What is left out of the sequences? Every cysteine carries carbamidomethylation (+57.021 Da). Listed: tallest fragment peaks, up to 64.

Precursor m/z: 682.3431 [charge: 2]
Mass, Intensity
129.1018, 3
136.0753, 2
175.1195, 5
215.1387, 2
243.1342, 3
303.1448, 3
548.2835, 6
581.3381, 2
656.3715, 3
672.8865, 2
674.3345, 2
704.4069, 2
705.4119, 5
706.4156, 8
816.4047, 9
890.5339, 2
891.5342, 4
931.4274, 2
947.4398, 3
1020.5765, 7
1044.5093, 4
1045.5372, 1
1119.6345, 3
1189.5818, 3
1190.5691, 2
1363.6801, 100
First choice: YRLDCPAALER 0.99
Modifications: only the fixed ones; Error: +0.2 ppm; Bond coverage: 6 of 10; Order not fixed by the main ion series: Y1-R2, P6-A8, L9-E10
Assignments:
136.08: Imm-Y
175.12: y1
303.14: b2-NH3
548.28: b4
656.37: y6
816.40: y7
931.43: y8
947.44: b8
1044.51: y9
1189.58: b10
1363.68: parent

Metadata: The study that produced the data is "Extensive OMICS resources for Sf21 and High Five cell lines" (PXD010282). The study covers Spodoptera frugiperda and Trichoplusia ni. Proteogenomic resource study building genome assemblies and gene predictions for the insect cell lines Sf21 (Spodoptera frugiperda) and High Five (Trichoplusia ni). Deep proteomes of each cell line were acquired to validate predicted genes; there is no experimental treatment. Experimental condition: strain: High Five; material: cells; extract: tryptic peptides, high pH reversed-phase prefractionated; method: MaxQuant Andromeda peak list, HCD FTMS. Digestion protease: trypsin. Fragment peaks have been charge-reduced to 1+ wherever their charge could be determined.